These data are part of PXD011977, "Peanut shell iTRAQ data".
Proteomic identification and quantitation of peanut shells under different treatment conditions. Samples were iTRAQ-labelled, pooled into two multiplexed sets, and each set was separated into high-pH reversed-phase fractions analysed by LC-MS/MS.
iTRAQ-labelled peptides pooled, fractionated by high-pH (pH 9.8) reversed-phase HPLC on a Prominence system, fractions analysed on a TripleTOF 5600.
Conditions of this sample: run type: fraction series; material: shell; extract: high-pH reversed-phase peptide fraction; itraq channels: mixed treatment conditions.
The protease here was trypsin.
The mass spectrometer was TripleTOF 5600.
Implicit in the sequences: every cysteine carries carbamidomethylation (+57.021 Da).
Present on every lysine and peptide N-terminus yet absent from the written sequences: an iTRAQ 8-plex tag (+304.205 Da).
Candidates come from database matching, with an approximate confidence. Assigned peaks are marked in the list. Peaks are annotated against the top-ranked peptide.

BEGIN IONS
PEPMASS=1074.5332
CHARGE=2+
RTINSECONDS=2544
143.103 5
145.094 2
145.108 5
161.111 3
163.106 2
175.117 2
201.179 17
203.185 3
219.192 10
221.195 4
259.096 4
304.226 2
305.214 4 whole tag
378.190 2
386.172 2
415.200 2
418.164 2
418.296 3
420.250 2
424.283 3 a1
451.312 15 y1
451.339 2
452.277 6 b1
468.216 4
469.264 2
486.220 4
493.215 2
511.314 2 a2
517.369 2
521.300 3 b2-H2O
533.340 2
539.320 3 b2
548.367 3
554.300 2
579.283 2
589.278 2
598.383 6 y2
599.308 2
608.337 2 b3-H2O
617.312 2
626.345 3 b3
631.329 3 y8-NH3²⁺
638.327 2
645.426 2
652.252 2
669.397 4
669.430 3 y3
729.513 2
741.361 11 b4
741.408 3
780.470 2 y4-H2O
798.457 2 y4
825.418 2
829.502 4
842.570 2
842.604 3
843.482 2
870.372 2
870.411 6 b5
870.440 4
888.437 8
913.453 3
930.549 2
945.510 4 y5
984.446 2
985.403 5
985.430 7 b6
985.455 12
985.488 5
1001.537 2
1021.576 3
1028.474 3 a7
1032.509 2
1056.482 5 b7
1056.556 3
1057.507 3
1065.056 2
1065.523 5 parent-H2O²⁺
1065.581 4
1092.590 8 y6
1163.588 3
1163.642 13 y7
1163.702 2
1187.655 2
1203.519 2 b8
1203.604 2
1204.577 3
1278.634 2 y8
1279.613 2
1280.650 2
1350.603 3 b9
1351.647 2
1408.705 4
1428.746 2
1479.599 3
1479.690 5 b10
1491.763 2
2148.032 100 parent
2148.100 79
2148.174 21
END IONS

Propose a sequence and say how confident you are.
FSSDEN[+0.9840]AFFEAFK, probability 0.99

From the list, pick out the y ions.
y1, y2, y3, y4, y5, y6, y7 and y8.

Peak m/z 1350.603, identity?
For m/z 1350.603, the assignment is b9: the first 9 residues (FSSDENAFF), charge 1+.

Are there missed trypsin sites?
Zero missed sites.